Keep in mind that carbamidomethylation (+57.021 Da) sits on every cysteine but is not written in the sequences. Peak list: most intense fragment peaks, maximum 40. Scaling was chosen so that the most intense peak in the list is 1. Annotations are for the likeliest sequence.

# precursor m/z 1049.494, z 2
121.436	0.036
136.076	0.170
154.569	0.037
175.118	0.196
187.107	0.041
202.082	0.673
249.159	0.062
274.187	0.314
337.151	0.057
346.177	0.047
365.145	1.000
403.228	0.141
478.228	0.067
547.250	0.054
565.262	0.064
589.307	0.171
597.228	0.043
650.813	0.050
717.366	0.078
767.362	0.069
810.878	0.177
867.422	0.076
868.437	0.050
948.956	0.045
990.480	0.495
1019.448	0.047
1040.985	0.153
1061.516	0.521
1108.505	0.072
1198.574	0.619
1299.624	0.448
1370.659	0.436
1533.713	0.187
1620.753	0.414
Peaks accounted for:
175.118 → y1
274.187 → y2
403.228 → y3
589.307 → y4
717.366 → y5
990.480 → y7
1061.516 → y8
1198.574 → y9
1299.624 → y10
1370.659 → y11
1533.713 → y12
767.362 → y12++
1620.753 → y13
810.878 → y13++
867.422 → y14++
948.956 → y15++
202.082 → b2
365.145 → b3
478.228 → b4
565.262 → b5
1108.505 → b10
547.250 → b5-H2O
1019.448 → b9-H2O
337.151 → a3
1040.985 → prec-NH3++
136.076 → imm. Y
Hits:
1. SNYISYATHASWQWEVR - almost certain
Molecular formula: C96H132N26O28
Intensity explained: 95%
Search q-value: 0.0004
Neutral mass: 2096.973 Da

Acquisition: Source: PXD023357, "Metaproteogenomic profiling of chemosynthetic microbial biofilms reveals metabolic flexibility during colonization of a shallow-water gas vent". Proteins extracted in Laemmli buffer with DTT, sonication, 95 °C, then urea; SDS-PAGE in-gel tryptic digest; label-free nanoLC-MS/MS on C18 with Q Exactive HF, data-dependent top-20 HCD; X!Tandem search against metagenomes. The protease here was trypsin.